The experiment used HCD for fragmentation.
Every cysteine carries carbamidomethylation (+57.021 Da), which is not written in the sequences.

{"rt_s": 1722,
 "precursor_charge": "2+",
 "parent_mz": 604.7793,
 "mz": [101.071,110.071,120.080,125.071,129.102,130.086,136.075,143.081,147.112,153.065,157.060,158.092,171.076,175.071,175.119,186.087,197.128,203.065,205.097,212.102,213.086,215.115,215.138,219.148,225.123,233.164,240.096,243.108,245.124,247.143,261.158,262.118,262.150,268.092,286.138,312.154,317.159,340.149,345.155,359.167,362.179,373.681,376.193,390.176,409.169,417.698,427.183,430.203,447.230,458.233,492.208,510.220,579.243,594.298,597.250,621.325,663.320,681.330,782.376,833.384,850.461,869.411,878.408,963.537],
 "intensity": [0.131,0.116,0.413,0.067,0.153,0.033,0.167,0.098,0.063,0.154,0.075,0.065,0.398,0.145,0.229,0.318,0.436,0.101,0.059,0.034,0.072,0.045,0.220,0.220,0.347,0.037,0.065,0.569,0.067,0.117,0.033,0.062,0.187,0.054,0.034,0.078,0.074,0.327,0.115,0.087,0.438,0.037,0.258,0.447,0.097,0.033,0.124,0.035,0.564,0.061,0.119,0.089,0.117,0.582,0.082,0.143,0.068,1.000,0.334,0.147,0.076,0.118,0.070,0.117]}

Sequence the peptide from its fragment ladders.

Neutral precursor mass: 1207.544 Da, from m/z 604.7793 at charge 2+.

The y ladder begins at 19.018 (water plus a proton) and is read from the C-terminus:
y1 175.119: +156.101 = R
y2 262.150: +87.031 = S
y3 376.193: +114.043 = N
y4 447.230: +71.037 = A
y5 594.298: +147.068 = F
y6 681.330: +87.032 = S
y7 782.376: +101.046 = T
y8 869.411: +87.035 = S
From: last y ion; to: whole peptide (MH+); difference: 339.14 = residues left unassigned

Reading the b ions from the N-terminus, with a proton (1.007) as the start:
b(n) 225.123: +224.116 = residues left unassigned
b(n) 340.149: +115.026 = D
b(n) 427.183: +87.034 = S

Partial sequence: {224.116}DSTSFANSR.

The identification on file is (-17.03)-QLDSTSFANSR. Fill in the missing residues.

- (-17.03)-QL: calculated 224.116, observed 224.116
The whole peptide comes to 1207.547 Da, against 1207.544 measured.

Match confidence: high
What each peak is: 101.071 is immonium Q; 120.080 is immonium F; 158.092 is y1-NH3; 175.071 is int(DS-CO); 175.119 is y1; 186.087 is int(AN); 197.128 is a2; 203.065 is int(DS); 225.123 is b2; 245.124 is y2-NH3; 262.150 is y2; 312.154 is a3; 340.149 is b3; 359.167 is y3-NH3; 376.193 is y3; 409.169 is b4-H2O; 427.183 is b4; 430.203 is y4-NH3; 447.230 is y4; 510.220 is b5-H2O; 594.298 is y5; 597.250 is b6-H2O; 663.320 is y6-H2O; 681.330 is y6; 782.376 is y7; 869.411 is y8